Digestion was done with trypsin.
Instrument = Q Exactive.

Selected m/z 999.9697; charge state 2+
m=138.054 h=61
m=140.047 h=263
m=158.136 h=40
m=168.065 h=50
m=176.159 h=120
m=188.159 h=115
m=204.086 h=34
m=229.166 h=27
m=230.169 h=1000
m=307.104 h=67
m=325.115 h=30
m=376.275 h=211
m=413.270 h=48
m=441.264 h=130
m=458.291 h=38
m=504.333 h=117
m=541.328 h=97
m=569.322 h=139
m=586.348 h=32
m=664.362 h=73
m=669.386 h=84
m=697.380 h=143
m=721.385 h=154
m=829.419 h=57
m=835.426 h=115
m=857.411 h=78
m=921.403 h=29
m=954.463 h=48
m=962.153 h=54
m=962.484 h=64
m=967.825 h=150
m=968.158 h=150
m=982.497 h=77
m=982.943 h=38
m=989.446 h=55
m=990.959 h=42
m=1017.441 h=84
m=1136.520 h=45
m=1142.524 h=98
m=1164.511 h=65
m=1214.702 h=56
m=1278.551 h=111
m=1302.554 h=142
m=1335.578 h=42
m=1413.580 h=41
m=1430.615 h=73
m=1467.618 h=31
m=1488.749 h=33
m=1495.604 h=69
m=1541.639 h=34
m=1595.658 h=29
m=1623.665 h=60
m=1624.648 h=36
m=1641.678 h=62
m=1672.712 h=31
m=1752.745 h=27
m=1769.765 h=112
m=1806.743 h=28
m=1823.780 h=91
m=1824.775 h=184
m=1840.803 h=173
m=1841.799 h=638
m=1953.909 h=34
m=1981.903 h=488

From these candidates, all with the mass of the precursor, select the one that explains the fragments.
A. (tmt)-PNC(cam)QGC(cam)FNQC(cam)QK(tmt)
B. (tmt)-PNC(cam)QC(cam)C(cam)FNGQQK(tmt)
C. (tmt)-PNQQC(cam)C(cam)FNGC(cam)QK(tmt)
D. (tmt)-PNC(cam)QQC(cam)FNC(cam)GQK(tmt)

Answer: C ((tmt)-PNQQC(cam)C(cam)FNGC(cam)QK(tmt)).

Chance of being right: 99%
Ion assignments:
- intact tag, 230.169
- y1, 376.275
- y4, 721.385
- b4, 697.380
- y8, 1302.554
- b3, 569.322
- b2, 441.264
- y2, 504.333
- y5, 835.426
- b8, 1278.551
- y7, 1142.524
- a3, 541.328
- a4, 669.386
- b6, 1017.441
- b5, 857.411
- y6, 982.497
- y3, 664.362
- y9, 1430.615
- b10, 1495.604
- b7, 1164.511
- b11, 1623.665
- a5, 829.419
- a6, 989.446
- a2, 413.270
- a7, 1136.520
- b9, 1335.578
- precursor-18^2, 990.959
- y9-17, 1413.580
- y10-17, 1541.639
- y11, 1672.712
- a11, 1595.658